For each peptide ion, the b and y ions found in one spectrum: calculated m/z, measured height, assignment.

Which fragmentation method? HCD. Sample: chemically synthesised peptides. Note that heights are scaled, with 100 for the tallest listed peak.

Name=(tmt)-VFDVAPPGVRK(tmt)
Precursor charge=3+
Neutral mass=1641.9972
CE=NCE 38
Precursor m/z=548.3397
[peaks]
266.692 : 2 (y2²⁺)
316.226 : 2 (y3²⁺)
329.239 : 33 (b1)
376.276 : 32 (y1)
393.263 : 4 (y5²⁺)
441.790 : 53 (y6²⁺)
476.307 : 10 (b2)
477.308 : 19 (y7²⁺)
526.843 : 100 (y8²⁺)
584.356 : 13 (y9²⁺)
591.334 : 91 (b3)
634.372 : 4 (b10²⁺)
657.890 : 62 (y10²⁺)
688.467 : 2 (y4)
690.402 : 40 (b4)
761.440 : 51 (b5)
785.519 : 10 (y5)
882.572 : 27 (y6)
953.609 : 9 (y7)
1052.678 : 3 (y8)
1167.705 : 2 (y9)
1314.773 : 3 (y10)
END

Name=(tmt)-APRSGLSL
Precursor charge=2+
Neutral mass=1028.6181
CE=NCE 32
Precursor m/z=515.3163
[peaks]
132.102 : 25 (y1)
219.134 : 100 (y2)
301.207 : 55 (b1)
321.200 : 14 (b4²⁺)
349.711 : 10 (b5²⁺)
406.253 : 23 (b6²⁺)
449.769 : 67 (b7²⁺)
476.271 : 2 (y5)
729.425 : 29 (y7)
END

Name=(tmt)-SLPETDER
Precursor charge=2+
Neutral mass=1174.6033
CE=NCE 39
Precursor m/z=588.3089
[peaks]
175.119 : 23 (y1)
304.162 : 100 (y2)
317.202 : 20 (b1)
430.286 : 25 (b2)
520.236 : 4 (y4)
656.382 : 5 (b4)
746.332 : 5 (y6)
757.429 : 2 (b5)
859.416 : 1 (y7)
872.456 : 16 (b6)
1001.499 : 2 (b7)
END

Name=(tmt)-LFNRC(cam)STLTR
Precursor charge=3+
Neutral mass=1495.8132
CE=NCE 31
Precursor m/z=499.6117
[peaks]
175.119 : 100 (y1)
276.167 : 8 (y2)
343.254 : 32 (b1)
369.184 : 3 (y6²⁺)
380.737 : 33 (b4²⁺)
389.251 : 17 (y3)
460.752 : 6 (b5²⁺)
490.323 : 36 (b2)
504.268 : 7 (b6²⁺)
554.792 : 32 (b7²⁺)
577.330 : 48 (y5)
577.790 : 13 (y9²⁺)
604.366 : 16 (b3)
611.334 : 49 (b8²⁺)
661.858 : 61 (b9²⁺)
737.361 : 42 (y6)
END

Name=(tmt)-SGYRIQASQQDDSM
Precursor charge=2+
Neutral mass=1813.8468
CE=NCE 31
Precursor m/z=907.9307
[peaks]
150.058 : 2 (y1)
237.090 : 3 (y2)
317.202 : 3 (b1)
374.224 : 2 (b2)
503.288 : 2 (b7²⁺)
537.287 : 2 (b3)
546.804 : 3 (b8²⁺)
595.203 : 2 (y5)
610.833 : 5 (b9²⁺)
674.862 : 11 (b10²⁺)
693.388 : 3 (b4)
732.376 : 57 (b11²⁺)
789.889 : 100 (b12²⁺)
806.472 : 2 (b5)
833.405 : 18 (b13²⁺)
934.531 : 3 (b6)
1005.568 : 3 (b7)
1092.600 : 2 (b8)
1220.658 : 2 (b9)
1348.717 : 1 (b10)
1498.659 : 1 (y13)
END

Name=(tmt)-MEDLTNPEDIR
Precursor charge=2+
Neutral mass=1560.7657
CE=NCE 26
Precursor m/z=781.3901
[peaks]
175.119 : 10 (y1)
288.203 : 100 (y2)
361.211 : 6 (b1)
403.230 : 6 (y3)
490.253 : 7 (b2)
605.280 : 27 (b3)
629.325 : 5 (y5)
718.364 : 7 (b4)
743.368 : 2 (y6)
819.412 : 8 (b5)
844.416 : 3 (y7)
933.455 : 19 (b6)
957.500 : 20 (y8)
1072.527 : 5 (y9)
1159.550 : 5 (b8)
1201.570 : 6 (y10)
1274.577 : 54 (b9)
1387.661 : 4 (b10)
END

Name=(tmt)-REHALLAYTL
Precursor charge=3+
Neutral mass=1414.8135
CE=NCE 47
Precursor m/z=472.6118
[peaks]
132.102 : 34 (y1)
233.150 : 15 (y2)
258.161 : 7 (b2²⁺)
326.690 : 45 (b3²⁺)
362.209 : 85 (b4²⁺)
386.271 : 7 (b1)
418.751 : 100 (b5²⁺)
475.293 : 37 (b6²⁺)
510.811 : 8 (b7²⁺)
515.314 : 7 (b2)
652.373 : 8 (b3)
723.410 : 15 (b4)
836.494 : 12 (b5)
949.578 : 4 (b6)
1020.615 : 2 (b7)
END

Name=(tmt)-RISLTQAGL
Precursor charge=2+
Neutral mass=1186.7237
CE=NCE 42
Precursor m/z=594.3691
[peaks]
132.102 : 46 (y1)
189.123 : 59 (y2)
260.160 : 5 (y3)
350.239 : 7 (b4²⁺)
386.271 : 18 (b1)
400.763 : 31 (b5²⁺)
464.793 : 100 (b6²⁺)
499.355 : 2 (b2)
500.311 : 22 (b7²⁺)
528.822 : 15 (b8²⁺)
586.387 : 10 (b3)
699.471 : 7 (b4)
800.519 : 18 (b5)
928.578 : 14 (b6)
999.615 : 2 (b7)
1056.636 : 2 (b8)
END

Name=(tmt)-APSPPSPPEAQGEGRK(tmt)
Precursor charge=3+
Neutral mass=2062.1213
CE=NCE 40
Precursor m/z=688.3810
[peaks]
295.203 : 11 (y3²⁺)
301.207 : 100 (b1)
376.276 : 23 (y1)
388.235 : 3 (y5²⁺)
398.260 : 9 (b2)
452.264 : 2 (y6²⁺)
485.292 : 68 (b3)
487.783 : 28 (y7²⁺)
532.377 : 1 (y2)
582.345 : 1 (b4)
589.398 : 14 (y3)
600.830 : 27 (y9²⁺)
649.357 : 93 (y10²⁺)
692.873 : 24 (y11²⁺)
718.441 : 2 (y4)
741.399 : 44 (y12²⁺)
766.430 : 31 (b6)
775.462 : 10 (y5)
789.925 : 89 (y13²⁺)
833.442 : 12 (y14²⁺)
844.434 : 3 (b15²⁺)
881.968 : 15 (y15²⁺)
903.521 : 7 (y6)
974.558 : 17 (y7)
1089.578 : 3 (b9)
1103.601 : 7 (y8)
1160.615 : 1 (b10)
1200.653 : 31 (y9)
1297.706 : 38 (y10)
1384.738 : 15 (y11)
1481.791 : 23 (y12)
1578.844 : 5 (y13)
1665.876 : 3 (y14)
END

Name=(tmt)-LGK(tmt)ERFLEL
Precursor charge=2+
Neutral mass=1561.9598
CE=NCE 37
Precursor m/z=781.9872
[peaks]
343.254 : 42 (b1)
400.276 : 6 (b2)
443.792 : 10 (b4²⁺)
521.842 : 50 (b5²⁺)
595.377 : 19 (b6²⁺)
610.864 : 12 (y8²⁺)
651.919 : 32 (b7²⁺)
677.398 : 39 (y5)
716.440 : 100 (b8²⁺)
757.534 : 7 (b3)
806.441 : 7 (y6)
886.576 : 21 (b4)
1163.699 : 4 (y7)
1220.720 : 40 (y8)
END

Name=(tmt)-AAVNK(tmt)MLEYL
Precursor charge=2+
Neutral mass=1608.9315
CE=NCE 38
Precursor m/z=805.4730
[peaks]
132.102 : 2 (y1)
295.165 : 5 (y2)
301.207 : 31 (b1)
372.244 : 33 (b2)
471.313 : 23 (b3)
471.810 : 31 (b5²⁺)
537.331 : 56 (b6²⁺)
585.356 : 12 (b4)
593.873 : 41 (b7²⁺)
658.394 : 100 (b8²⁺)
739.926 : 23 (b9²⁺)
942.614 : 2 (b5)
1025.590 : 5 (y6)
1073.654 : 2 (b6)
1139.633 : 9 (y7)
1238.702 : 4 (y8)
1309.739 : 5 (y9)
END

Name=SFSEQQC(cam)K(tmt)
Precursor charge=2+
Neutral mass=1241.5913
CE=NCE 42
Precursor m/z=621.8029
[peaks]
235.108 : 40 (b2)
322.140 : 12 (b3)
376.276 : 80 (y1)
536.306 : 100 (y2)
664.365 : 39 (y3)
792.424 : 17 (y4)
921.466 : 5 (y5)
1008.498 : 5 (y6)
END

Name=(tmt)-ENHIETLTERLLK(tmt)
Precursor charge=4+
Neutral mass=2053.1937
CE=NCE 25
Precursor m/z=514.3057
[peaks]
305.661 : 38 (b3²⁺)
359.213 : 2 (b1)
362.203 : 24 (b4²⁺)
376.276 : 5 (y1)
379.776 : 2 (y4²⁺)
426.724 : 16 (b5²⁺)
444.297 : 1 (y5²⁺)
473.256 : 7 (b2)
477.248 : 3 (b6²⁺)
482.303 : 3 (y10³⁺)
484.926 : 2 (b10³⁺)
489.360 : 2 (y2)
494.821 : 8 (y6²⁺)
527.989 : 1 (y11³⁺)
551.363 : 6 (y7²⁺)
566.003 : 4 (y12³⁺)
601.887 : 34 (y8²⁺)
610.315 : 36 (b3)
666.408 : 100 (y9²⁺)
722.950 : 17 (y10²⁺)
END

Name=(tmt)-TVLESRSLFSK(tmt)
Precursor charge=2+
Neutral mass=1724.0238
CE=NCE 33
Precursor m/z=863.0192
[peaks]
331.218 : 48 (b1)
376.276 : 78 (y1)
430.286 : 47 (b2)
463.308 : 52 (y2)
527.316 : 100 (y7²⁺)
543.370 : 40 (b3)
610.376 : 20 (y3)
672.413 : 70 (b4)
675.385 : 11 (b10²⁺)
723.460 : 19 (y4)
810.492 : 53 (y5)
915.546 : 31 (b6)
1053.625 : 47 (y7)
1182.668 : 19 (y8)
1262.731 : 15 (b9)
1295.752 : 25 (y9)
1394.820 : 28 (y10)
END